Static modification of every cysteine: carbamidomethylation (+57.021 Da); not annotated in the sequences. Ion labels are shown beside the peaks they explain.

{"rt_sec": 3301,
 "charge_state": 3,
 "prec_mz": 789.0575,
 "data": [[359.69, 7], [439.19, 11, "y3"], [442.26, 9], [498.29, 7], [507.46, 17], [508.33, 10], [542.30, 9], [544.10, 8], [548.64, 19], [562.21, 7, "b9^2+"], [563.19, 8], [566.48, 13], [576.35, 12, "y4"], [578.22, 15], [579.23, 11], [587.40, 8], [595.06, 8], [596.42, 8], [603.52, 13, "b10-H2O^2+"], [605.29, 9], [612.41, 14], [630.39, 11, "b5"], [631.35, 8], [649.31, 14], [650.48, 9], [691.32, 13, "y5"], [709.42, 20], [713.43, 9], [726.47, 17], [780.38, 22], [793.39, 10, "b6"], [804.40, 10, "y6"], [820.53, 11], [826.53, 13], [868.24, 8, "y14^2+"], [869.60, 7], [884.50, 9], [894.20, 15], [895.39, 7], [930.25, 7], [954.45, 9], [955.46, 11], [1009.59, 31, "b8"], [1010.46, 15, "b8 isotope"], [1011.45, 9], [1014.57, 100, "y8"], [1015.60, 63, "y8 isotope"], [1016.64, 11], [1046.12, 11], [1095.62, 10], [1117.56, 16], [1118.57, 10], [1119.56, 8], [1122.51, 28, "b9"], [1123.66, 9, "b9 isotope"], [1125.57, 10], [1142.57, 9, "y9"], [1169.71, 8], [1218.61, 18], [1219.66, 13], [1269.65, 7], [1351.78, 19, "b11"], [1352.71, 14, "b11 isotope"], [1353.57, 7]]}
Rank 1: NRMEVYTDLTQPLLDHYEK 99%
Chemical formula: C104H161N27O34S; Calculated monoisotopic mass: 2364.1420 Da; Mass error: +3.7 ppm; Share of listed intensity explained: 43%; Bond coverage: 10 of 18; Taxon: Cutibacterium granulosum

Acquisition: Sample origin: Cutibacterium granulosum DSM 20700. Proteins were subjected to digestion with trypsin. Data were collected with CID fragmentation on Orbitrap Fusion Lumos. Fragment masses are of low resolution, good to about 0.5 m/z.